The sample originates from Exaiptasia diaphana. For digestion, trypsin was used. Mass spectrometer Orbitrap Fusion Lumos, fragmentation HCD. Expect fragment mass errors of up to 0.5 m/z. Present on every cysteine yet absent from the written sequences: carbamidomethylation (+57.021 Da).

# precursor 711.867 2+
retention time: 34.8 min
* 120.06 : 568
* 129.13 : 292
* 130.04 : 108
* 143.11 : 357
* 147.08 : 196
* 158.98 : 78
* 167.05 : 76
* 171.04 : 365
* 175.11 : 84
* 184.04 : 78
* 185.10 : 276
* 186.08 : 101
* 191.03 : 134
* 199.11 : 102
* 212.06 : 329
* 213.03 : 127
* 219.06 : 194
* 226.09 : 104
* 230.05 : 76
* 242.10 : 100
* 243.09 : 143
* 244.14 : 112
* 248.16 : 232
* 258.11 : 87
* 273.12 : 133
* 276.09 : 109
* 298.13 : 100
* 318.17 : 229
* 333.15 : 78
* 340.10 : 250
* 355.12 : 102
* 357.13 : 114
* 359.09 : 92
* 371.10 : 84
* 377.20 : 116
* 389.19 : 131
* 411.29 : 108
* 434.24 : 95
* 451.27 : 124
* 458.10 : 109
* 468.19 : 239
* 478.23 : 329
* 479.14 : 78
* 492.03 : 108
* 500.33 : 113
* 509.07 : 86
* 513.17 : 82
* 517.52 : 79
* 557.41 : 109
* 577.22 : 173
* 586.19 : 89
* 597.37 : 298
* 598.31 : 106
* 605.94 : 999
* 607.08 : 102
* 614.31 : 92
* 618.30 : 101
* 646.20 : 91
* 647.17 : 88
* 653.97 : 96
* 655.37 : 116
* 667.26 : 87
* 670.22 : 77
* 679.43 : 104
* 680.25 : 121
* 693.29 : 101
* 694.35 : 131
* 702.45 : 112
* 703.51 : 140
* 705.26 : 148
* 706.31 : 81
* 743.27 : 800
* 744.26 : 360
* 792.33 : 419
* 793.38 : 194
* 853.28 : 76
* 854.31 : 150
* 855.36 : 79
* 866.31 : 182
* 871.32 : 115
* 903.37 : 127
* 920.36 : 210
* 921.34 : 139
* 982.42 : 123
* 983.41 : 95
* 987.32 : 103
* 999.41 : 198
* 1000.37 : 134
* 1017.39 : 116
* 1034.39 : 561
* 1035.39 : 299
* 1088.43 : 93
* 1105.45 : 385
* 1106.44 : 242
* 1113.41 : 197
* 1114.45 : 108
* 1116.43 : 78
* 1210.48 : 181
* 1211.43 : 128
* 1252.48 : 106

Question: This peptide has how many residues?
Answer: The peptide is 13 residues long.

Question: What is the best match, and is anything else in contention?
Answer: VAFANQSQVTETK
Assignment confidence: 0.99
Other candidates: none in contention

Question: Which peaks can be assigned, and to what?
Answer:
m/z 147.08: y1
m/z 248.16: y2
m/z 377.20: y3
m/z 478.23: y4
m/z 577.22: y5
m/z 705.26: y6
m/z 792.33: y7
m/z 920.36: y8
m/z 1034.39: y9
m/z 517.52: y9++
m/z 1105.45: y10
m/z 1252.48: y11
m/z 171.04: b2
m/z 318.17: b3
m/z 389.19: b4
m/z 230.05: y2-H2O
m/z 359.09: y3-H2O
m/z 903.37: y8-NH3
m/z 1017.39: y9-NH3
m/z 1088.43: y10-NH3
m/z 371.10: b4-H2O
m/z 143.11: a2
m/z 120.06: imm. F
m/z 479.14: y4 13C
m/z 706.31: y6 13C
m/z 793.38: y7 13C
m/z 921.34: y8 13C
m/z 1035.39: y9 13C
m/z 1106.44: y10 13C